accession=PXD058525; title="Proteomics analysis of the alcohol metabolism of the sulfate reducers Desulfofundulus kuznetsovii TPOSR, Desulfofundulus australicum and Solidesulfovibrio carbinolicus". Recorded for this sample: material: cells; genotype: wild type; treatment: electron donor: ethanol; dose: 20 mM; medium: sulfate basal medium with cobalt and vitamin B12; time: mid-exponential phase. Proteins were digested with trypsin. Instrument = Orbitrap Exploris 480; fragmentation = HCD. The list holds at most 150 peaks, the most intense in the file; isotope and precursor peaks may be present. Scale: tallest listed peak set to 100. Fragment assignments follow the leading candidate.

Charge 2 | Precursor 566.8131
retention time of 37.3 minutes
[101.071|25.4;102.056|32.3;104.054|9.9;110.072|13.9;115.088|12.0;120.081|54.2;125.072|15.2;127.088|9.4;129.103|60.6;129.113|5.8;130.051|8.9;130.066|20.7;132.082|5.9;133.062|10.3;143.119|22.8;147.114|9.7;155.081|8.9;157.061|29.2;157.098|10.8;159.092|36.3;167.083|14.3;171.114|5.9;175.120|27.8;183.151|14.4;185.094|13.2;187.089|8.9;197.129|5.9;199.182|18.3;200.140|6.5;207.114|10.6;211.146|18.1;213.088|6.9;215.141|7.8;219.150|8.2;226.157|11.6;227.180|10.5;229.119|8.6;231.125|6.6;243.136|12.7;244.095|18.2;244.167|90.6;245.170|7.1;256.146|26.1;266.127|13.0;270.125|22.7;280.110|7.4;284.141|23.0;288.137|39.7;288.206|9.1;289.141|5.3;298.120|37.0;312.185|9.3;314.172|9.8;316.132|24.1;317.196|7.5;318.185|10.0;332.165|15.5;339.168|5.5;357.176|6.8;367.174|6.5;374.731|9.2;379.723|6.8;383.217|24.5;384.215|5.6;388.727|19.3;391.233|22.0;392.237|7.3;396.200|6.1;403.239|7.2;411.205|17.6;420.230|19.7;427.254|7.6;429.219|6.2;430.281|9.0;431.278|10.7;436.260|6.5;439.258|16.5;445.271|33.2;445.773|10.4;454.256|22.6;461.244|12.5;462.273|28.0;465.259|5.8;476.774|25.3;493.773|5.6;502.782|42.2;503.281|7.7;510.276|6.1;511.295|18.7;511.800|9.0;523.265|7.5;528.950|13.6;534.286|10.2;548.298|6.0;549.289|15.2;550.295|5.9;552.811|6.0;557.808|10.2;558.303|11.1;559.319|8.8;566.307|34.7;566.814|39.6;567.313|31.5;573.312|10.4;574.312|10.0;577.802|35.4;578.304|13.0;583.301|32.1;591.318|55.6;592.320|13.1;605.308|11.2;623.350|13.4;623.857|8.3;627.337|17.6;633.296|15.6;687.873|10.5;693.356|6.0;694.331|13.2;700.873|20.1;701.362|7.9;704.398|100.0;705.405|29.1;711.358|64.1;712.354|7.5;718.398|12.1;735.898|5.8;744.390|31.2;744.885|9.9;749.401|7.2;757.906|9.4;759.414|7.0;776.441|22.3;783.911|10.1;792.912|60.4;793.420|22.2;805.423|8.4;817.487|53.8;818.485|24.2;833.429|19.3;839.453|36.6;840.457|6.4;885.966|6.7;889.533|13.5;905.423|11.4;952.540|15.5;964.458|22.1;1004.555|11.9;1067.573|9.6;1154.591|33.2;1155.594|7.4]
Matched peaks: 102.06 [a1]; 120.08 [F immonium]; 129.10 [y1-H2O]; 147.11 [y1]; 159.09 [W immonium]; 226.16 [y2-H2O]; 244.17 [y2]; 245.17 [y2 isotope]; 288.14 [a2]; 289.14 [a2 isotope]; 298.12 [b2-H2O]; 314.17 [internal-LEA]; 316.13 [b2]; 391.23 [y3]; 392.24 [y3 isotope]; 411.21 [b3-H2O]; 427.25 [internal-ILEA]; 429.22 [b3]; 461.24 [internal-LEAF]; 462.27 [y4]; 493.77 [y8-NH3++]; 557.81 [parent-H2O++]; 573.31 [y5-H2O]; 591.32 [y5]; 592.32 [y5 isotope]; 704.40 [y6]; 705.41 [y6 isotope]; 817.49 [y7]; 818.49 [y7 isotope]
Interpretation: EWILEAFPK (confidence 0.90)
PTMs: none | Elemental formula: C56H81N11O14 | Mass error: +13.4 ppm | Matched intensity: 31% | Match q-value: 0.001 | Observed mass: 1131.612 Da | Stretches of unproven order: E1-W2